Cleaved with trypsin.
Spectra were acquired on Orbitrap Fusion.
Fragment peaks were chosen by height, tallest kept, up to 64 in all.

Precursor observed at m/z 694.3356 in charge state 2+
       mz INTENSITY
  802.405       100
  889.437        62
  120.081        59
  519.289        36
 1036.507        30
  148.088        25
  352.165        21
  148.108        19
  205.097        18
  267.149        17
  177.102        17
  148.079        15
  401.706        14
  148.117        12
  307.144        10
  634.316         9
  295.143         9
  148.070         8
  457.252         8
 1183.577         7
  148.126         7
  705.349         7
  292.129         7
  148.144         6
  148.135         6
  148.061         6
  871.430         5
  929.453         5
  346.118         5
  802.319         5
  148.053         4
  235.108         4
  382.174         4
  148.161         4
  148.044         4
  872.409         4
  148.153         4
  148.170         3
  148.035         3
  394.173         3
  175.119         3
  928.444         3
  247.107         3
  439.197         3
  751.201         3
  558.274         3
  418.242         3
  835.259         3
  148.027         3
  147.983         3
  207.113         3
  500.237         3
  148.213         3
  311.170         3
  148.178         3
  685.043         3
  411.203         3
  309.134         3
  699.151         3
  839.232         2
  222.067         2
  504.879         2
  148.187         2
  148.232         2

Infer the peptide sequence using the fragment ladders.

Precursor neutral mass is 1386.657 Da (m/z 694.3356, charge state 2+).

From a start of water plus a proton (19.018), the y ions read from the C-terminal end:
y1 175.119: +156.101 = R
y(n) 418.242: +243.123 = a mass that would fit D + K, or R + S
y(n) 519.289: +101.047 = T
y(n) 634.316: +115.027 = D
y(n) 705.349: +71.033 = A
y(n) 802.405: +97.056 = P
y(n) 889.437: +87.032 = S
y(n) 1036.507: +147.070 = F
y(n) 1183.577: +147.070 = F
What is left from the last y ion to MH+: 204.09 = a mass that would fit F + G

The b series is read from the N-terminus and starts from a proton (1.007):
b2 205.097: +204.090 = a mass that would fit F + G
b3 352.165: +147.068 = F

What the steps support is <204.090>FFSPADT<243.123>R; they leave the rest open.

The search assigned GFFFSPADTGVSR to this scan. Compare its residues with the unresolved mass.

GF weighs 204.090, for the gap of 204.090.
GVS weighs 243.122, for the gap of 243.123.
Total: 1386.657 Da calculated, 1386.657 Da from the precursor.

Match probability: 99%
Ions assigned:
120.081 Imm-F
175.119 y1+
177.102 a2+
205.097 b2+
207.113 internal FS-CO
235.108 internal FS
267.149 internal FF-CO
295.143 internal FF
352.165 b3+
382.174 internal FFS
401.706 y8++
418.242 y4+
519.289 y5+
634.316 y6+
705.349 y7+
802.405 y8+
871.430 y9-H2O+
872.409 y9-NH3+
889.437 y9+
1036.507 y10+
1183.577 y11+